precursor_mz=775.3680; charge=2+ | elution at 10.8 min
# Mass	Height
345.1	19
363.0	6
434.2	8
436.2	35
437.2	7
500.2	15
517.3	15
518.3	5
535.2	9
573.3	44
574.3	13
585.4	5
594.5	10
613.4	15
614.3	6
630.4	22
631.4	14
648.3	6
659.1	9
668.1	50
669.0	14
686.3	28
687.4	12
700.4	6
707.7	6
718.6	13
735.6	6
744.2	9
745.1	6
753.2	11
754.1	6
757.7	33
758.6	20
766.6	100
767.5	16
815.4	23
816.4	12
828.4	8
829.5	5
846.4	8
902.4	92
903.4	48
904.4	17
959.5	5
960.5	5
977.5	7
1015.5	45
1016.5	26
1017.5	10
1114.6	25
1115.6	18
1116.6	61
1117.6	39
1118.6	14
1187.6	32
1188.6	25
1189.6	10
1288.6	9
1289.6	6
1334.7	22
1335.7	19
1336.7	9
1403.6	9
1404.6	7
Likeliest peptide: (cam)-GTFATLSELHC(pam)DK
ID confidence: leaning
Precursor neutral mass: 1548.721 Da
Identified fragments:
345.1  b3-H2O+
363.0  b3+
434.2  b4+
436.2  y3+
437.2  y3+ iso1
517.3  b5-H2O+
535.2  b5+
573.3  y4+
574.3  y4+ iso1
585.4  y10-H2O++
594.5  y10++
630.4  b6-H2O+
648.3  b6+
668.1  y11++
686.3  y5+
687.4  y5+ iso1
718.6  y12++
735.6  b7+
766.6  precursor-H2O++
815.4  y6+
816.4  y6+ iso1
846.4  b8-H2O+
902.4  y7+
903.4  y7+ iso1
959.5  b9-H2O+
960.5  b9-NH3+
977.5  b9+
1015.5  y8+
1016.5  y8+ iso1
1114.6  b10+
1115.6  b10+ iso1
1116.6  y9+
1117.6  y9+ iso1
1187.6  y10+
1188.6  y10+ iso1
1288.6  b11+
1289.6  b11+ iso1
1334.7  y11+
1335.7  y11+ iso1
1403.6  b12+
1404.6  b12+ iso1

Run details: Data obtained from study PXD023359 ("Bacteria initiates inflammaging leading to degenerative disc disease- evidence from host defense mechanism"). The sample under study is from Homo sapiens. Recorded for this sample: clinical group: degenerated disc. Proteolytic enzyme: trypsin. The spectra come from LTQ Orbitrap Velos, and fragmentation was by CID. Fragments were measured at unit resolution, so match them within 0.5 m/z.